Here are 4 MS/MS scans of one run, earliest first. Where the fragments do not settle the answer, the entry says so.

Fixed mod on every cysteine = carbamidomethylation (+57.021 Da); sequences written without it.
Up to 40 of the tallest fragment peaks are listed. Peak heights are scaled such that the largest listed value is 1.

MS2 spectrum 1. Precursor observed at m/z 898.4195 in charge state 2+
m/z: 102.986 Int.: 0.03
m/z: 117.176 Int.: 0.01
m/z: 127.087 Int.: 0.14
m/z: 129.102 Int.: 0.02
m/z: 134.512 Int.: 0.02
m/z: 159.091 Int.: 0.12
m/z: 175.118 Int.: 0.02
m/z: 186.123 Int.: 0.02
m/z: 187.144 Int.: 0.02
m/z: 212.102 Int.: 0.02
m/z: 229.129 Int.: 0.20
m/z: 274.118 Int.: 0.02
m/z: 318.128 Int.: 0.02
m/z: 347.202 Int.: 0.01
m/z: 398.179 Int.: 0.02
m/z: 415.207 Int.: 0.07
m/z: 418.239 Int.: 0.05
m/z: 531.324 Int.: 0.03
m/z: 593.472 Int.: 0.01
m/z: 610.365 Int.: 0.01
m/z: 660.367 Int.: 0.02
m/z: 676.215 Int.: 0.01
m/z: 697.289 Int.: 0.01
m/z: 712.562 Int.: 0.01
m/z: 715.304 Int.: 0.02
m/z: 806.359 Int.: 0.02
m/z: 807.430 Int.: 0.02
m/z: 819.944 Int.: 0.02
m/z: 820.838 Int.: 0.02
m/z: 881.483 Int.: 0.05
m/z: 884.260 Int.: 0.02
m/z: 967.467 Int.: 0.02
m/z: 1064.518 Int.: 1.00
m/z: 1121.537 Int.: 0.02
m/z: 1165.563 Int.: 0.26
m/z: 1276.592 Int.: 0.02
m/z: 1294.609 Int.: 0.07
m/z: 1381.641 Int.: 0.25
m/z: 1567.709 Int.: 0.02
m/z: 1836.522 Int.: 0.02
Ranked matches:
#1 GK(ac)WSETPCFEIATAR at M+1 0.90
Mods: acetylation on K2 | Matched intensity: 78% | Cleavages seen: 12 of 14 | Order taken from the database: G1-K2, T13-A14
Fragment annotation:
m/z: 102.986 Int.: 0.03 (unassigned)
m/z: 117.176 Int.: 0.01 (unassigned)
m/z: 127.087 Int.: 0.14 (unassigned)
m/z: 129.102 Int.: 0.02 (unassigned)
m/z: 134.512 Int.: 0.02 (unassigned)
m/z: 159.091 Int.: 0.12 (imm. W)
m/z: 175.118 Int.: 0.02 (y1)
m/z: 186.123 Int.: 0.02 (unassigned)
m/z: 187.144 Int.: 0.02 (unassigned)
m/z: 212.102 Int.: 0.02 (unassigned)
m/z: 229.129 Int.: 0.20 (y2-NH3)
m/z: 274.118 Int.: 0.02 (WS internal)
m/z: 318.128 Int.: 0.02 (SET internal)
m/z: 347.202 Int.: 0.01 (y3)
m/z: 398.179 Int.: 0.02 (unassigned)
m/z: 415.207 Int.: 0.07 (unassigned)
m/z: 418.239 Int.: 0.05 (y4)
m/z: 531.324 Int.: 0.03 (y5)
m/z: 593.472 Int.: 0.01 (unassigned)
m/z: 610.365 Int.: 0.01 (unassigned)
m/z: 660.367 Int.: 0.02 (y6)
m/z: 676.215 Int.: 0.01 (unassigned)
m/z: 697.289 Int.: 0.01 (unassigned)
m/z: 712.562 Int.: 0.01 (unassigned)
m/z: 715.304 Int.: 0.02 (unassigned)
m/z: 806.359 Int.: 0.02 (unassigned)
m/z: 807.430 Int.: 0.02 (y7)
m/z: 819.944 Int.: 0.02 (unassigned)
m/z: 820.838 Int.: 0.02 (unassigned)
m/z: 881.483 Int.: 0.05 (unassigned)
m/z: 884.260 Int.: 0.02 (unassigned)
m/z: 967.467 Int.: 0.02 (y8)
m/z: 1064.518 Int.: 1.00 (y9)
m/z: 1121.537 Int.: 0.02 (unassigned)
m/z: 1165.563 Int.: 0.26 (y10)
m/z: 1276.592 Int.: 0.02 (y11-H2O)
m/z: 1294.609 Int.: 0.07 (y11)
m/z: 1381.641 Int.: 0.25 (y12)
m/z: 1567.709 Int.: 0.02 (y13)
m/z: 1836.522 Int.: 0.02 (unassigned)

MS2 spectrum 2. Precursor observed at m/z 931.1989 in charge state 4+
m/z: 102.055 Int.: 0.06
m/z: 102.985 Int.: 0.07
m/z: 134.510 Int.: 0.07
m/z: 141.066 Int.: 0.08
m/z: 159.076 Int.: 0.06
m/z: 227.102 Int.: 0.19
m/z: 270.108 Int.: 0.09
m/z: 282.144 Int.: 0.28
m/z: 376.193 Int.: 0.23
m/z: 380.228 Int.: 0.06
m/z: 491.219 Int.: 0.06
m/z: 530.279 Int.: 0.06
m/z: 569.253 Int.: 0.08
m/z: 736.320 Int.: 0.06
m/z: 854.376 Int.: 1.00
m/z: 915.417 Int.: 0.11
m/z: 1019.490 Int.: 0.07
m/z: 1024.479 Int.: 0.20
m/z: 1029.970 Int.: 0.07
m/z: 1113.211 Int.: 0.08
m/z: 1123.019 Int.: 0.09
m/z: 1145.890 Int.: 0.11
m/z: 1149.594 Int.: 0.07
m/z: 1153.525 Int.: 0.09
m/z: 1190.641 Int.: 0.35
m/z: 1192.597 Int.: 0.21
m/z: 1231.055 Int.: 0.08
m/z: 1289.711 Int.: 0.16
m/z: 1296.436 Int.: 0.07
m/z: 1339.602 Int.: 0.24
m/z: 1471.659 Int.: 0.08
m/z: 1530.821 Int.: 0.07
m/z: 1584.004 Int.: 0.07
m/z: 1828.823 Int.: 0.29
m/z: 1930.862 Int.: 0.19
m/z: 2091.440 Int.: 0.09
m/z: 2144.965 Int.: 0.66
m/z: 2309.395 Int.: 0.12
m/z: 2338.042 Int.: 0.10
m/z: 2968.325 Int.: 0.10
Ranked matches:
#1 ASEPPSPPGKVTLTDVSQTSASLMWEK(carb)PEHDGGSR 0.35
#2 other 0.65
Fragment annotation:
m/z: 102.055 Int.: 0.06 (imm. E)
m/z: 102.985 Int.: 0.07 (unassigned)
m/z: 134.510 Int.: 0.07 (unassigned)
m/z: 141.066 Int.: 0.08 (b2-H2O)
m/z: 159.076 Int.: 0.06 (b2)
m/z: 227.102 Int.: 0.19 (unassigned)
m/z: 270.108 Int.: 0.09 (b3-H2O)
m/z: 282.144 Int.: 0.28 (PPS internal)
m/z: 376.193 Int.: 0.23 (y4)
m/z: 380.228 Int.: 0.06 (PPGK internal)
m/z: 491.219 Int.: 0.06 (y5)
m/z: 530.279 Int.: 0.06 (unassigned)
m/z: 569.253 Int.: 0.08 (b6)
m/z: 736.320 Int.: 0.06 (y12^2+)
m/z: 854.376 Int.: 1.00 (y8)
m/z: 915.417 Int.: 0.11 (y16^2+)
m/z: 1019.490 Int.: 0.07 (y28^3+)
m/z: 1024.479 Int.: 0.20 (unassigned)
m/z: 1029.970 Int.: 0.07 (y18^2+)
m/z: 1113.211 Int.: 0.08 (y31^3+)
m/z: 1123.019 Int.: 0.09 (y20^2+)
m/z: 1145.890 Int.: 0.11 (unassigned)
m/z: 1149.594 Int.: 0.07 (unassigned)
m/z: 1153.525 Int.: 0.09 (unassigned)
m/z: 1190.641 Int.: 0.35 (unassigned)
m/z: 1192.597 Int.: 0.21 (unassigned)
m/z: 1231.055 Int.: 0.08 (y22^2+)
m/z: 1289.711 Int.: 0.16 (unassigned)
m/z: 1296.436 Int.: 0.07 (unassigned)
m/z: 1339.602 Int.: 0.24 (unassigned)
m/z: 1471.659 Int.: 0.08 (unassigned)
m/z: 1530.821 Int.: 0.07 (unassigned)
m/z: 1584.004 Int.: 0.07 (unassigned)
m/z: 1828.823 Int.: 0.29 (unassigned)
m/z: 1930.862 Int.: 0.19 (y17)
m/z: 2091.440 Int.: 0.09 (unassigned)
m/z: 2144.965 Int.: 0.66 (unassigned)
m/z: 2309.395 Int.: 0.12 (unassigned)
m/z: 2338.042 Int.: 0.10 (unassigned)
m/z: 2968.325 Int.: 0.10 (unassigned)

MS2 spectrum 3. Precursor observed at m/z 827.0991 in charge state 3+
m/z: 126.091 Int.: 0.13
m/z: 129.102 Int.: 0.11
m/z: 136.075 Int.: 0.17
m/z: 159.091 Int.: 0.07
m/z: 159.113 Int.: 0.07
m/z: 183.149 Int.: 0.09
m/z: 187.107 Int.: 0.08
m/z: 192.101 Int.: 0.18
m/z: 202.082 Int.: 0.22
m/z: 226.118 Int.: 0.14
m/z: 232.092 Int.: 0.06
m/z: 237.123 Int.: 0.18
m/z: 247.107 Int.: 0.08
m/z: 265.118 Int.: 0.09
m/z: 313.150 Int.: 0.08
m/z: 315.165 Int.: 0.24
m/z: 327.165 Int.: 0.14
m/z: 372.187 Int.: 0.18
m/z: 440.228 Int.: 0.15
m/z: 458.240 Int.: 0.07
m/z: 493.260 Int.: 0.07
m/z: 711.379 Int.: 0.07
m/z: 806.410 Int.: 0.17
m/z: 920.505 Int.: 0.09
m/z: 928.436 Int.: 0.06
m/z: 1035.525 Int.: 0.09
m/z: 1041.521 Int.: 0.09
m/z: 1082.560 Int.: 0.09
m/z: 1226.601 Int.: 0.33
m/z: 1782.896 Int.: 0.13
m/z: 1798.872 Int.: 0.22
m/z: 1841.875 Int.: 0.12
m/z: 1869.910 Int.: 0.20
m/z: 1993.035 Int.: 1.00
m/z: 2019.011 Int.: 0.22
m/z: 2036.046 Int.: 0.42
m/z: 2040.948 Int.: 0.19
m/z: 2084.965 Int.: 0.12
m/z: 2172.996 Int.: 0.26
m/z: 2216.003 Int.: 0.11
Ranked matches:
#1 VSGSLPISAQWFK(carb)DGKEISTSAK 0.25
#2 other 0.75
Fragment annotation:
m/z: 126.091 Int.: 0.13 (unassigned)
m/z: 129.102 Int.: 0.11 (y1-H2O)
m/z: 136.075 Int.: 0.17 (unassigned)
m/z: 159.091 Int.: 0.07 (imm. W)
m/z: 159.113 Int.: 0.07 (a2)
m/z: 183.149 Int.: 0.09 (unassigned)
m/z: 187.107 Int.: 0.08 (b2)
m/z: 192.101 Int.: 0.18 (unassigned)
m/z: 202.082 Int.: 0.22 (unassigned)
m/z: 226.118 Int.: 0.14 (b3-H2O)
m/z: 232.092 Int.: 0.06 (SGS internal)
m/z: 237.123 Int.: 0.18 (unassigned)
m/z: 247.107 Int.: 0.08 (unassigned)
m/z: 265.118 Int.: 0.09 (unassigned)
m/z: 313.150 Int.: 0.08 (b4-H2O)
m/z: 315.165 Int.: 0.24 (GKE internal)
m/z: 327.165 Int.: 0.14 (unassigned)
m/z: 372.187 Int.: 0.18 (unassigned)
m/z: 440.228 Int.: 0.15 (unassigned)
m/z: 458.240 Int.: 0.07 (unassigned)
m/z: 493.260 Int.: 0.07 (y5)
m/z: 711.379 Int.: 0.07 (unassigned)
m/z: 806.410 Int.: 0.17 (unassigned)
m/z: 920.505 Int.: 0.09 (y9)
m/z: 928.436 Int.: 0.06 (unassigned)
m/z: 1035.525 Int.: 0.09 (y10)
m/z: 1041.521 Int.: 0.09 (unassigned)
m/z: 1082.560 Int.: 0.09 (unassigned)
m/z: 1226.601 Int.: 0.33 (unassigned)
m/z: 1782.896 Int.: 0.13 (unassigned)
m/z: 1798.872 Int.: 0.22 (unassigned)
m/z: 1841.875 Int.: 0.12 (unassigned)
m/z: 1869.910 Int.: 0.20 (unassigned)
m/z: 1993.035 Int.: 1.00 (unassigned)
m/z: 2019.011 Int.: 0.22 (y18-NH3)
m/z: 2036.046 Int.: 0.42 (y18)
m/z: 2040.948 Int.: 0.19 (unassigned)
m/z: 2084.965 Int.: 0.12 (unassigned)
m/z: 2172.996 Int.: 0.26 (unassigned)
m/z: 2216.003 Int.: 0.11 (unassigned)

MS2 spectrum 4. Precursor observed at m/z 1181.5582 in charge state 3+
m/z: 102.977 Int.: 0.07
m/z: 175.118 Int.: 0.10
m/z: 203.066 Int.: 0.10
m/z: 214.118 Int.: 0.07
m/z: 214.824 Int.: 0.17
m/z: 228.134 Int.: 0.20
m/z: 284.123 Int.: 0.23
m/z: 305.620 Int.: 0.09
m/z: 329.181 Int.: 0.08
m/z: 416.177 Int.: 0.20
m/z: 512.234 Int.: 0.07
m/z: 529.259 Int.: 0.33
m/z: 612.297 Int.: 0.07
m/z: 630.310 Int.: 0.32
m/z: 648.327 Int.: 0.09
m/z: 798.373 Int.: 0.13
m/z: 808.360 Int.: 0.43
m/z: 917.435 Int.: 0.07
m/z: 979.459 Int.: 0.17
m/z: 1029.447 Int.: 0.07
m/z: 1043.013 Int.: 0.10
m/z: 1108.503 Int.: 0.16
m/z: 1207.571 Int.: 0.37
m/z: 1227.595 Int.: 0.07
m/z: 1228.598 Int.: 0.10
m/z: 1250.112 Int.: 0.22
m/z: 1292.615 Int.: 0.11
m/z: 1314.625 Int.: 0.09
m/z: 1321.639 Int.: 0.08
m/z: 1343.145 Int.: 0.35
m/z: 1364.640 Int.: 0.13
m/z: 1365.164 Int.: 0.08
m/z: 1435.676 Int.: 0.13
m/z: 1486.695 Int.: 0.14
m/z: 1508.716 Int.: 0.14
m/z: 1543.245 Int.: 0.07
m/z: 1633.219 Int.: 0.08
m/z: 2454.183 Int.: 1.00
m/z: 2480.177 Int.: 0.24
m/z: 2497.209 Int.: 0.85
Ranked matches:
#1 DSVNLTWTEPASDGGSKVTNYIVEK(carb)CATTAER 0.40
#2 other 0.60
Fragment annotation:
m/z: 102.977 Int.: 0.07 (unassigned)
m/z: 175.118 Int.: 0.10 (y1)
m/z: 203.066 Int.: 0.10 (b2)
m/z: 214.118 Int.: 0.07 (VN internal)
m/z: 214.824 Int.: 0.17 (unassigned)
m/z: 228.134 Int.: 0.20 (NL internal)
m/z: 284.123 Int.: 0.23 (b3-H2O)
m/z: 305.620 Int.: 0.09 (unassigned)
m/z: 329.181 Int.: 0.08 (NLT internal)
m/z: 416.177 Int.: 0.20 (b4)
m/z: 512.234 Int.: 0.07 (b5-NH3)
m/z: 529.259 Int.: 0.33 (b5)
m/z: 612.297 Int.: 0.07 (b6-H2O)
m/z: 630.310 Int.: 0.32 (b6)
m/z: 648.327 Int.: 0.09 (y6)
m/z: 798.373 Int.: 0.13 (b7-H2O)
m/z: 808.360 Int.: 0.43 (y7)
m/z: 917.435 Int.: 0.07 (b8)
m/z: 979.459 Int.: 0.17 (y8)
m/z: 1029.447 Int.: 0.07 (b9-NH3)
m/z: 1043.013 Int.: 0.10 (unassigned)
m/z: 1108.503 Int.: 0.16 (y9)
m/z: 1207.571 Int.: 0.37 (y10)
m/z: 1227.595 Int.: 0.07 (unassigned)
m/z: 1228.598 Int.: 0.10 (unassigned)
m/z: 1250.112 Int.: 0.22 (unassigned)
m/z: 1292.615 Int.: 0.11 (unassigned)
m/z: 1314.625 Int.: 0.09 (unassigned)
m/z: 1321.639 Int.: 0.08 (unassigned)
m/z: 1343.145 Int.: 0.35 (unassigned)
m/z: 1364.640 Int.: 0.13 (unassigned)
m/z: 1365.164 Int.: 0.08 (unassigned)
m/z: 1435.676 Int.: 0.13 (unassigned)
m/z: 1486.695 Int.: 0.14 (unassigned)
m/z: 1508.716 Int.: 0.14 (unassigned)
m/z: 1543.245 Int.: 0.07 (unassigned)
m/z: 1633.219 Int.: 0.08 (unassigned)
m/z: 2454.183 Int.: 1.00 (unassigned)
m/z: 2480.177 Int.: 0.24 (y23-NH3)
m/z: 2497.209 Int.: 0.85 (y23)

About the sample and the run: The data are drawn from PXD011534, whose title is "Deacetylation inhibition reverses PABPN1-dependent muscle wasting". The sample under study is from Mus musculus. Sample details: genotype: PABPN1 knockdown (shRNA); extract: acetyl-lysine peptide enrichment. Cleaved with trypsin. Which instrument? Q Exactive.